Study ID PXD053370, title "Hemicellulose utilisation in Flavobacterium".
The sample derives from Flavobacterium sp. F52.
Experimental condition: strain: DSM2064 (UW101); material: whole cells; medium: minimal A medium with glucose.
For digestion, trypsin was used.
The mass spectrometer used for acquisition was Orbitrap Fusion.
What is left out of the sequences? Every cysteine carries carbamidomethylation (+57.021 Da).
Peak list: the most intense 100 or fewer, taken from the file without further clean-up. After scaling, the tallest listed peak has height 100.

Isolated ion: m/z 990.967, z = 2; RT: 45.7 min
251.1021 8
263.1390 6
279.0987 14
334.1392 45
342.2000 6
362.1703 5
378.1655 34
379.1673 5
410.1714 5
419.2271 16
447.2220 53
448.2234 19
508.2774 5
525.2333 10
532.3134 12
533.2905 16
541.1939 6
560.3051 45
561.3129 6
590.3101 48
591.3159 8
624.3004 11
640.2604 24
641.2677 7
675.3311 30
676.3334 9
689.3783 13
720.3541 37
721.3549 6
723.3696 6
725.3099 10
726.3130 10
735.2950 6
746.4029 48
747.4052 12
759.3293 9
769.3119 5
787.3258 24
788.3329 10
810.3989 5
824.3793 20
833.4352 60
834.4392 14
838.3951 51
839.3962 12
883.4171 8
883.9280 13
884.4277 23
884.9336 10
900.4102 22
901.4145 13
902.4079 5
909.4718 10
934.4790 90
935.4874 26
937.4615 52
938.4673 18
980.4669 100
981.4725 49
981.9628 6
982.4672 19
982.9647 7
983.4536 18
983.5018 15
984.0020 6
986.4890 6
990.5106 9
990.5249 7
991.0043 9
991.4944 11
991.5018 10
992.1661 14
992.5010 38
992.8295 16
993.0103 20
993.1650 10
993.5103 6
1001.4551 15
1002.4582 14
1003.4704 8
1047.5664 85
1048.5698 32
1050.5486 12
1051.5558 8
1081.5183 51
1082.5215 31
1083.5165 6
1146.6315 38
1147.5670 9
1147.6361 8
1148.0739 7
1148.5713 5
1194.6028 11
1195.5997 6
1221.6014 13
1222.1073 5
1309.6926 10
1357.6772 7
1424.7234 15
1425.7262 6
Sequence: DYVFDFLTPYPDFDVK (secure)
Mods: none | Calculated monoisotopic mass: 1979.9193 Da | Share of listed intensity explained: 31% | Backbone bonds with an ion: 10 of 15 | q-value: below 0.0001 | Precursor neutral mass: 1979.919 Da | Residues the ladder does not order: D1-Y2, P11-D12, F13-K16
Matched peaks: a2 at 251.1021 | b2 at 279.0987 | internal-VFD at 362.1703 | b3 at 378.1655 | b3 isotope at 379.1673 | internal-FDF at 410.1714 | y4 at 508.2774 | b4 at 525.2333 | b5 at 640.2604 | b5 isotope at 641.2677 | y6 at 720.3541 | y6 isotope at 721.3549 | internal-PYPDFD at 735.2950 | a6 at 759.3293 | b6-H2O at 769.3119 | b6 at 787.3258 | b6 isotope at 788.3329 | y7 at 883.4171 | b7 at 900.4102 | b7 isotope at 901.4145 | y8 at 980.4669 | y8 isotope at 981.4725 | y8 2nd isotope at 982.4672 | b8-H2O at 983.4536 | b8 at 1001.4551 | b8 isotope at 1002.4582 | b8 2nd isotope at 1003.4704 | y9 at 1081.5183 | y9 isotope at 1082.5215 | y9 2nd isotope at 1083.5165 | y10 at 1194.6028 | y10 isotope at 1195.5997